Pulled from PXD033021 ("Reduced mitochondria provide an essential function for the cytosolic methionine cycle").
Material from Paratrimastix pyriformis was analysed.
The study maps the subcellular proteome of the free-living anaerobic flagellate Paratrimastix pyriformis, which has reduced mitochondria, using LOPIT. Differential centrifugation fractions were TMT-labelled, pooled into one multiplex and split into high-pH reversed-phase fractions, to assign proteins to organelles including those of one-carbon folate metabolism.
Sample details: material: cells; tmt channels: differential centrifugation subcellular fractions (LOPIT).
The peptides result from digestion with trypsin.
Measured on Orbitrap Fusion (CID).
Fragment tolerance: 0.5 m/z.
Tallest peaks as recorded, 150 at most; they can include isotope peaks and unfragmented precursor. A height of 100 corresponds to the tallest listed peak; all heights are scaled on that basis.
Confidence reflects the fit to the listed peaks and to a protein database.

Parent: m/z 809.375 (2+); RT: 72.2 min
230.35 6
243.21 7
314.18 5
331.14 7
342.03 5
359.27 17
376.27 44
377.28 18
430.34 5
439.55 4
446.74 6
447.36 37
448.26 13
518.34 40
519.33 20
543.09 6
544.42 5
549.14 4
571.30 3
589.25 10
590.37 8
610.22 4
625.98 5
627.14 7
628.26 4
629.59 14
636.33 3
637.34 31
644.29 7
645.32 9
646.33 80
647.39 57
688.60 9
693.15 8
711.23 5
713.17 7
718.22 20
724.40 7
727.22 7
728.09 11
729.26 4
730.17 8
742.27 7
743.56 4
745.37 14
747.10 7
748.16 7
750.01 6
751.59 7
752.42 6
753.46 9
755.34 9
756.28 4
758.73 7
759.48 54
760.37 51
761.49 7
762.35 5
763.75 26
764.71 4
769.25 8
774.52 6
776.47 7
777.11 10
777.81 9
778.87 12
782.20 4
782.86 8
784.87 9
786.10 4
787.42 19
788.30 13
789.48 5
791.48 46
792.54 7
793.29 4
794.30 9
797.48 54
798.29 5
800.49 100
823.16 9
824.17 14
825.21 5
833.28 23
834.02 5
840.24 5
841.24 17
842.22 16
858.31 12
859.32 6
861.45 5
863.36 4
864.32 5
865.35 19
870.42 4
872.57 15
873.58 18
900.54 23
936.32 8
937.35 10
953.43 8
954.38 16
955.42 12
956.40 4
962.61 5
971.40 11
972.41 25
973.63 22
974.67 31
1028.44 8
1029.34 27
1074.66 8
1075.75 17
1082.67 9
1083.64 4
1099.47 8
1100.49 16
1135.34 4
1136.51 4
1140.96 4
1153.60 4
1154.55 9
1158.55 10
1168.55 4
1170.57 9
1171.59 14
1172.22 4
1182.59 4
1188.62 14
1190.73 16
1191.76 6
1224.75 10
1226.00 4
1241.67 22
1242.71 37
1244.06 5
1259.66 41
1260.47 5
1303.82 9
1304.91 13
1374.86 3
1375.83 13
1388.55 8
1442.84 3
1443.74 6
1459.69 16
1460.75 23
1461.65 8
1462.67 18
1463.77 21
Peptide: [+229.1629]-ETEEFYC[+57.0215]APSR
Reliability: very high, 99%
Next best: n/a
Elemental formula: C67[13C]4H105N16[15N]O24S | Theoretical neutral mass: 1616.7344 Da | Bonds covered: 6 of 10 | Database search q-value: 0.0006 | Protein: Sec1-like protein (PAPYR_4710, A0ABQ8UJK4) | Species: Paratrimastix pyriformis | Neutral mass: 1616.735 Da
Fragment assignments: 359.27 (y3 or b1), 430.34 (y4), 753.46 (y6), 800.49 (parent-H2O²⁺), 900.54 (y7), 1158.55 (y9), 1170.57 (b7-H2O), 1188.62 (b7), 1241.67 (b8-H2O), 1259.66 (y10), 1260.47 (y10+i), 1443.74 (b10)